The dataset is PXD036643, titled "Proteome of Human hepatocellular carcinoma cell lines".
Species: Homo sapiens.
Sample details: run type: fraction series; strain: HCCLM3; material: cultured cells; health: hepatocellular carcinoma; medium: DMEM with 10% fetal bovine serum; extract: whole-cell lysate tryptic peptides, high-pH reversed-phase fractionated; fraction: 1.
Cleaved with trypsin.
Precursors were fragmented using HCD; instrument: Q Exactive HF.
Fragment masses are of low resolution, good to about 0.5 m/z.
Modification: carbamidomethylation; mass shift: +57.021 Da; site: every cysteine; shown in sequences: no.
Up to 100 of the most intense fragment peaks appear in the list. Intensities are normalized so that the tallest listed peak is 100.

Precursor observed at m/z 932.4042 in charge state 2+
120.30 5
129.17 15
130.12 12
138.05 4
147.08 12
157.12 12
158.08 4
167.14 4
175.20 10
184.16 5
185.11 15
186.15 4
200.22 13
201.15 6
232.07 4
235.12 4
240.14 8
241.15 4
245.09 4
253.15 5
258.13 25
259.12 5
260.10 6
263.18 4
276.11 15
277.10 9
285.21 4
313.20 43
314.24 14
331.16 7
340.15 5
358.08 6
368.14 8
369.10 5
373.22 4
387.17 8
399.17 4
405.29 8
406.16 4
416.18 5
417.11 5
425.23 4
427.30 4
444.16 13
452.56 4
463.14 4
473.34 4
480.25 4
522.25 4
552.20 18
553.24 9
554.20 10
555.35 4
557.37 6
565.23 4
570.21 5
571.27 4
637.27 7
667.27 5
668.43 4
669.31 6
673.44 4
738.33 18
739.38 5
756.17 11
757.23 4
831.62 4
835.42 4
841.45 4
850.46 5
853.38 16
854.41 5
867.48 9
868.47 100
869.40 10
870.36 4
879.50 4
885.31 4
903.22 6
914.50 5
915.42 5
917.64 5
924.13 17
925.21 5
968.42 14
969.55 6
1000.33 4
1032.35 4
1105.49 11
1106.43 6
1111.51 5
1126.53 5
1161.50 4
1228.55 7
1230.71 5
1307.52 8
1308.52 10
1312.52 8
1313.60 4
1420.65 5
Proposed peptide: LAQMISDHN[+0.9840]DADFEEK
Reliability: 98%
Competing matches: none
PTMs: deamidation on N9 | Share of listed intensity explained: 52% | Backbone bonds with an ion: 13 of 15 | From protein: Ubiquitin-associated protein 2-like (UBAP2L, Q14157) | Protein's organism: Homo sapiens
Fragment annotation:
129.17	y1-H2O
147.08	y1
157.12	a2
167.14	b2-H2O
185.11	b2
258.13	y2-H2O
276.11	y2
285.21	a3
313.20	b3
387.17	y3-H2O
405.29	y3
416.18	a4
427.30	b4-NH3
444.16	b4
552.20	y4
557.37	b5
667.27	y5
738.33	y6
739.38	y6 M+1
835.42	y7-H2O
853.38	y7
854.41	y7 M+1
868.47	a8
968.42	y8
969.55	y8 M+1
1105.49	y9
1106.43	y9 M+1
1126.53	b10
1307.52	y11
1312.52	b12
1313.60	b12 M+1
1420.65	y12